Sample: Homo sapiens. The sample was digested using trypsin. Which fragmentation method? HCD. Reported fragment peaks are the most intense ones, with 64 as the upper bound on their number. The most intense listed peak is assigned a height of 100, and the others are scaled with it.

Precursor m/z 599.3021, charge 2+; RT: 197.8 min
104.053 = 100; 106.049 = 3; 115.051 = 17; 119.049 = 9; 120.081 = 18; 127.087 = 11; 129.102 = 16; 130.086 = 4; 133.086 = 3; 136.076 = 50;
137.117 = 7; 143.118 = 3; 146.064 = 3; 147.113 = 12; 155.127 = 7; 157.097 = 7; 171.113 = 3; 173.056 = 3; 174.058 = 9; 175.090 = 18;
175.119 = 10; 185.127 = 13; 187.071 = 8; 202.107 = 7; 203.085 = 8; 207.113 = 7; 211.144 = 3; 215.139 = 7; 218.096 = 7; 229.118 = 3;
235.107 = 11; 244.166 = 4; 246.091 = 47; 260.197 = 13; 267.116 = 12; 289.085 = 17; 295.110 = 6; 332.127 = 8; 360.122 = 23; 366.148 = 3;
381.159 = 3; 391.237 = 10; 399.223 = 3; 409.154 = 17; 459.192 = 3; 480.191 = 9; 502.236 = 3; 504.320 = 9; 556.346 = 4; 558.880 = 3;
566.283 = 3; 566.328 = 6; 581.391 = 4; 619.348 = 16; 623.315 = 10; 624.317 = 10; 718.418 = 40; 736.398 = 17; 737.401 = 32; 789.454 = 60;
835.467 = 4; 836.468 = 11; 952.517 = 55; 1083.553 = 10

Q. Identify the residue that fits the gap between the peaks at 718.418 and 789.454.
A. A gap of 71.036 fits alanine (A), residue mass 71.037.

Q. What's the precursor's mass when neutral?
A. Mass (neutral) 1196.590 Da, computed as (m/z − 1.00728) × 2.

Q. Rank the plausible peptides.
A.
1) [Carbamyl]-AMYAVDLMLK (99%)

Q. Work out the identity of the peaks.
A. 104.053 is Imm-M, 115.051 is b1, 129.102 is y1-H2O, 130.086 is y1-NH3, 136.076 is Imm-Y, 143.118 is internal AV-CO, 147.113 is y1, 171.113 is internal AV, 207.113 is internal YA-CO, 218.096 is a2, 229.118 is internal DL, 235.107 is internal YA, 246.091 is b2, 260.197 is y2, 267.116 is internal MY-CO, 295.110 is internal MY, 366.148 is internal MYA, 381.159 is a3, 391.237 is y3, 399.223 is internal AVDL, 409.154 is b3, 480.191 is b4, 504.320 is y4, 619.348 is y5, 718.418 is y6, 789.454 is y7, 952.517 is y8, 1083.553 is y9

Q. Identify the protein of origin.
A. Tubulin--tyrosine ligase-like protein 12 (TTLL12, Q14166), residues 579 to 588.

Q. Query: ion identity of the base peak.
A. At m/z 104.053 the ion is Imm-M, which denotes the immonium ion of methionine.

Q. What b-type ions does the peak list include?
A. b1, b2, b3 and b4.

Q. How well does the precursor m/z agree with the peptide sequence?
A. m/z calculated: 599.3040. Resulting error: -3.1 ppm.